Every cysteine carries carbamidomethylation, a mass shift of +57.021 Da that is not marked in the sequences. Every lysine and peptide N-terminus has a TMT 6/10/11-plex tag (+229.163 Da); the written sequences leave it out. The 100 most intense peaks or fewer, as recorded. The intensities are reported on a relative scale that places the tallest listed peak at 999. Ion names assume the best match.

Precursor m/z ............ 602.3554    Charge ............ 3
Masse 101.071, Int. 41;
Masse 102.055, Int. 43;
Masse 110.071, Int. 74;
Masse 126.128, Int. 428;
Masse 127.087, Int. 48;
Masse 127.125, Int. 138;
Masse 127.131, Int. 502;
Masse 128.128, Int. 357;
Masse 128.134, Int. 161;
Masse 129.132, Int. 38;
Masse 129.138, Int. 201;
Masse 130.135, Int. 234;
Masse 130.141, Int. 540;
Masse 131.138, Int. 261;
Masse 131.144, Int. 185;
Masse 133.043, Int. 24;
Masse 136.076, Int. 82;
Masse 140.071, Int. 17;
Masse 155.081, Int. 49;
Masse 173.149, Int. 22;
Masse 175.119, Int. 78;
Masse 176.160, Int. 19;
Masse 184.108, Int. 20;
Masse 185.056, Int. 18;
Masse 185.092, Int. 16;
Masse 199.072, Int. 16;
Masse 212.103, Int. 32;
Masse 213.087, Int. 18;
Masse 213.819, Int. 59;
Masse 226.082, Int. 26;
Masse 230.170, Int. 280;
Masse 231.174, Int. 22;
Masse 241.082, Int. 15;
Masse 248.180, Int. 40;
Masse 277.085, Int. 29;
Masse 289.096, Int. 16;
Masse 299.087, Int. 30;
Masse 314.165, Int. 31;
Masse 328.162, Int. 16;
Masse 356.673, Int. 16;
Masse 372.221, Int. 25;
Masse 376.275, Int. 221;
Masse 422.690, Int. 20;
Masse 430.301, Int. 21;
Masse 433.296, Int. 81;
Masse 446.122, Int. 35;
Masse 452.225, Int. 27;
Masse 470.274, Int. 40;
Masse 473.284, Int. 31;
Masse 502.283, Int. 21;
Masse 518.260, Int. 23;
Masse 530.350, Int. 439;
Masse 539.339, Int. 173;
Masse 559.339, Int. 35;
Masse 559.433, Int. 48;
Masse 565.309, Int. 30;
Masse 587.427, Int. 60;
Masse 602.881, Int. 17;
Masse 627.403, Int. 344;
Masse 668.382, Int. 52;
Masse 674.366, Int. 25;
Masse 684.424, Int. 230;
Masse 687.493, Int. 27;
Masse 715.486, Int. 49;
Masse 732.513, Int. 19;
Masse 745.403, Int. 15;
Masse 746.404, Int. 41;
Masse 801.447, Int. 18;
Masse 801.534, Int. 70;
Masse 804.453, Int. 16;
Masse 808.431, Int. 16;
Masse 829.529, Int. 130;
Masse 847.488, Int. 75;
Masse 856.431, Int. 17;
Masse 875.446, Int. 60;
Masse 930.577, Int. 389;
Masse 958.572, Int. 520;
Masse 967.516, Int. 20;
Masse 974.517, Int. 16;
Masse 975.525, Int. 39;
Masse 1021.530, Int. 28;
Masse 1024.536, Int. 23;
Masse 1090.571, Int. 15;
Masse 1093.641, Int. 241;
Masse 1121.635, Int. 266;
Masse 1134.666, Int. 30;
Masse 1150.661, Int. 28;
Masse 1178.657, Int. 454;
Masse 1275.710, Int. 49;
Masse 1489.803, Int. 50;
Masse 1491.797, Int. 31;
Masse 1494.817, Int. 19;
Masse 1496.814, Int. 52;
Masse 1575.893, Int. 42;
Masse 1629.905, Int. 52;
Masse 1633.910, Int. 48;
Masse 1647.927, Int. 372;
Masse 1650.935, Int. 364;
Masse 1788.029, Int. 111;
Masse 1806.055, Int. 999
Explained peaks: 130.141 is reporter; 958.572 is b4; 127.131 is reporter; 1178.657 is b6; 530.350 is y3; 126.128 is reporter; 930.577 is a4; 128.128 is reporter; 627.403 is y4; 230.170 is whole tag; 1121.635 is b5; 131.138 is reporter; 1093.641 is a5; 130.135 is reporter; 684.424 is y5; 376.275 is y1; 129.138 is reporter; 131.144 is reporter; 128.134 is reporter; 127.125 is reporter; 829.529 is b3; 136.076 is immonium Y; 433.296 is y2; 847.488 is y6; 801.534 is a3; 587.427 is b1; 1275.710 is b7; 715.486 is b2; 559.433 is a1; 102.055 is immonium E; 101.071 is immonium Q; 129.132 is reporter; 1150.661 is a6; 687.493 is a2; 231.174 is whole tag iso1; 1090.571 is y8
ID: KQNEYGPPGK
Confidence: firm, 99%
Not ruled out: none
PTMs: only the fixed ones
Formula: C73[13C]12H136N17[15N]3O22
Calculated mass: 1804.0452 Da
Precursor mass error: -0.4 ppm
Cleavages seen: 9 of 9
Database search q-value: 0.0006
Taxon: Homo sapiens
Precursor neutral mass: 1804.044 Da
Order not shown by the fragments: none

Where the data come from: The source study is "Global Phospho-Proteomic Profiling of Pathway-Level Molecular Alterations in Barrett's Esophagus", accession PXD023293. The sample was prepared from Homo sapiens. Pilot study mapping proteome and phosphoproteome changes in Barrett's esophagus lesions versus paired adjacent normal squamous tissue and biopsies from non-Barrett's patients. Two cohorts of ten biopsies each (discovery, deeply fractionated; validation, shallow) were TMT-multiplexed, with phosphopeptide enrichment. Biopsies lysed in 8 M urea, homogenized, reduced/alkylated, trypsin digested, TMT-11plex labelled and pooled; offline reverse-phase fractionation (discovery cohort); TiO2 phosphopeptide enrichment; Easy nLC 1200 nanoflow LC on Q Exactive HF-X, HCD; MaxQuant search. Sample details: material: esophageal biopsy; multiplexed: Barrett's esophagus, paired adjacent normal and non-Barrett's control biopsies. Peptides were generated by digestion with trypsin. Instrument used: Q Exactive HF-X. These are deconvoluted peaks, so an ion of higher charge, the precursor included, can appear at its 1+ m/z.